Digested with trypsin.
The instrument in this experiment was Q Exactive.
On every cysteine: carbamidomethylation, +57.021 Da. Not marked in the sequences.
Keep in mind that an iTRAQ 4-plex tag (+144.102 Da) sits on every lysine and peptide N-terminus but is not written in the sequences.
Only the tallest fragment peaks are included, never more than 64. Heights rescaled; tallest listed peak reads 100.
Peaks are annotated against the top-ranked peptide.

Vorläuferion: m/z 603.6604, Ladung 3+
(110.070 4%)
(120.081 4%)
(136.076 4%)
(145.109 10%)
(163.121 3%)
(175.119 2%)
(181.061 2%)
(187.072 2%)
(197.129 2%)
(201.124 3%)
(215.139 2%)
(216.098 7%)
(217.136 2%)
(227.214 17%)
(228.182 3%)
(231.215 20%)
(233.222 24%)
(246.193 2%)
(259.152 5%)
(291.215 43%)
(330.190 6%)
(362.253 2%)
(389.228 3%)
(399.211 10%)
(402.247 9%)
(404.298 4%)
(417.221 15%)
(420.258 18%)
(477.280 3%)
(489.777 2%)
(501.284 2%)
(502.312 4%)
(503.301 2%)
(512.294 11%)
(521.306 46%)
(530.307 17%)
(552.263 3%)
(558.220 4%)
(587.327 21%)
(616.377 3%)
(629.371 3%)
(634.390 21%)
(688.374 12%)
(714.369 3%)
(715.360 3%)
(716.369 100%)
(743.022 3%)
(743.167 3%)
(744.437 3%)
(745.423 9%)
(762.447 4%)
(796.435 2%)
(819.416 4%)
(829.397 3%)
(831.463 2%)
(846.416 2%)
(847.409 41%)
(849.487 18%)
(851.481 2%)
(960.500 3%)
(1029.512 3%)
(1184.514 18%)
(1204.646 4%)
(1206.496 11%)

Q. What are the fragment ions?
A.
716.369 → b(6)
521.306 → y(3)
291.215 → y(1)
847.409 → b(7)
634.390 → y(4)
587.327 → b(5)
420.258 → y(2)
849.487 → y(6)
530.307 → b(4)
417.221 → b(3)
688.374 → a(6)
512.294 → b(4)-H2O
399.211 → b(3)-H2O
145.109 → cleaved tag
402.247 → y(2)-H2O
745.423 → y(5)-NH3
216.098 → SQ internal
330.190 → b(2)
259.152 → b(1)
819.416 → a(7)
502.312 → a(4)
762.447 → y(5)
1204.646 → y(9)-H2O
744.437 → y(5)-H2O
960.500 → b(8)
1029.512 → b(9)-H2O
389.228 → a(3)
829.397 → b(7)-H2O
201.124 → SL internal
616.377 → y(4)-H2O
187.072 → GE internal
197.129 → LT-H2O internal
831.463 → y(6)-H2O
215.139 → LT internal

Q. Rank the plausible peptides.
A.
1. NASLGEMISQLTEK 99%

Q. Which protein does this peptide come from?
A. Phosphoenolpyruvate synthase (ppsA, A0AB74ECK9), residues 24 to 37 (shared; other genes: 2).

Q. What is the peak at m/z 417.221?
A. At m/z 417.221: b(3), corresponding to the first 3 residues (NAS), charge 1+.